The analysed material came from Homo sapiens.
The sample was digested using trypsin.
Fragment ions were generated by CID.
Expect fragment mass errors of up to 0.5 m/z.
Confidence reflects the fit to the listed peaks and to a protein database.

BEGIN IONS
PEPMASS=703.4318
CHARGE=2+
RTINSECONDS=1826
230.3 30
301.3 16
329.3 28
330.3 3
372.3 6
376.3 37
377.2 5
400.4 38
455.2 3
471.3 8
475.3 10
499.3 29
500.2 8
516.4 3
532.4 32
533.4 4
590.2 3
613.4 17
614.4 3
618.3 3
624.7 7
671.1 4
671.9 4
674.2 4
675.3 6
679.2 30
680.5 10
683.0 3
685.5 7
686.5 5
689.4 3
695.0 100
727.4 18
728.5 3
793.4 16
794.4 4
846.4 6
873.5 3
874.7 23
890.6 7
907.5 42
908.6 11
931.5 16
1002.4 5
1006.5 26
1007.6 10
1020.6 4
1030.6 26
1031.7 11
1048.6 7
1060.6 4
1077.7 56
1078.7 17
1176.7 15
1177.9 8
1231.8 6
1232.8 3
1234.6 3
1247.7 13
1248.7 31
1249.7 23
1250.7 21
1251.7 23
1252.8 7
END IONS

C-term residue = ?
K = lysine.

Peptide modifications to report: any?
Yes, this peptide has a TMT 6/10/11-plex tag on the N-terminus and a TMT 6/10/11-plex tag on K9.

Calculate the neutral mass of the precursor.
M = (m/z − 1.00728) × 2 = 1404.849 Da.

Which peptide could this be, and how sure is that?
- (tmt)-VAVNNFGVK(tmt) | confident, 99%

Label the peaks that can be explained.
301.3  a1
329.3  b1
372.3  a2
376.3  y1
377.2  y1 13C
400.4  b2
471.3  a3
475.3  y2
499.3  b3
500.2  b3 13C
532.4  y3
533.4  y3 13C
613.4  b4
614.4  b4 13C
727.4  b5
728.5  b5 13C
793.4  y5
794.4  y5 13C
846.4  a6
907.5  y6
908.6  y6 13C
931.5  b7
1006.5  y7
1007.6  y7 13C
1030.6  b8
1031.7  b8 13C
1060.6  y8-NH3
1077.7  y8
1078.7  y8 13C

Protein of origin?
Unconventional myosin-X (MYO10, Q9HD67), residues 539 to 547.

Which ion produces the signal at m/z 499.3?
It is b3 at m/z 499.3: the first 3 residues (VAV), charge 1+.